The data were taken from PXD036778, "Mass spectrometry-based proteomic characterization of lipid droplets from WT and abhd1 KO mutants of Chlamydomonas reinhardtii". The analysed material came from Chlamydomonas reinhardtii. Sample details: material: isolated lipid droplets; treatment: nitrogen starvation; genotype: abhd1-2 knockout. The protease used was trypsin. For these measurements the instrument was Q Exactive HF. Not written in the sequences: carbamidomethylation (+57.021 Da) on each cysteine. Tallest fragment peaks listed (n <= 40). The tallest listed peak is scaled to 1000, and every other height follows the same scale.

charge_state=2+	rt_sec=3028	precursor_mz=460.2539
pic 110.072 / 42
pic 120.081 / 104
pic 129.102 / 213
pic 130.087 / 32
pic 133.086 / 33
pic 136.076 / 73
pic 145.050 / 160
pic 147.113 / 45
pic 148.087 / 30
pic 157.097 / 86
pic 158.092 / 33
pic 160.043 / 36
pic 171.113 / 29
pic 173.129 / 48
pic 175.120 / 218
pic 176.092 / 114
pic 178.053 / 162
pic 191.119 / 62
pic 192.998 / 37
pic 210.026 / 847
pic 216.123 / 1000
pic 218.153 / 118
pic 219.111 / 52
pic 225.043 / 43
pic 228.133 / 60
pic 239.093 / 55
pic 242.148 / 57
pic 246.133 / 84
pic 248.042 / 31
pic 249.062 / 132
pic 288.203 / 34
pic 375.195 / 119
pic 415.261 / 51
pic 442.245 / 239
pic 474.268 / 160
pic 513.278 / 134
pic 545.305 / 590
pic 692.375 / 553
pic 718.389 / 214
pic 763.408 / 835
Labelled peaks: 175.12 = y1; 474.27 = y4; 692.38 = y6; 763.41 = y7; 157.10 = b2; 228.13 = b3; 375.20 = b4; 545.31 = b6; 158.09 = y1-NH3; 129.10 = a2; 171.11 = internal-VA; 191.12 = internal-AF-CO; 219.11 = internal-AF; 242.15 = internal-AVA; 120.08 = imm F
Best hit: GVAFAVAER - firm
Modified residues: none; Formula: C41H66N12O12; Calculated monoisotopic mass: 918.4923 Da; Error: +1.0 ppm; Share of listed intensity explained: 46%; Backbone bonds with an ion: 6 of 8; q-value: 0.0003; Source protein: Tyrosine specific protein phosphatases domain-containing protein (CHLRE_01g018100v5, A0A2K3E628); Protein's organism: Chlamydomonas reinhardtii; Measured neutral mass: 918.493 Da; Residues whose order the peaks leave open: G1-V2, A7-E8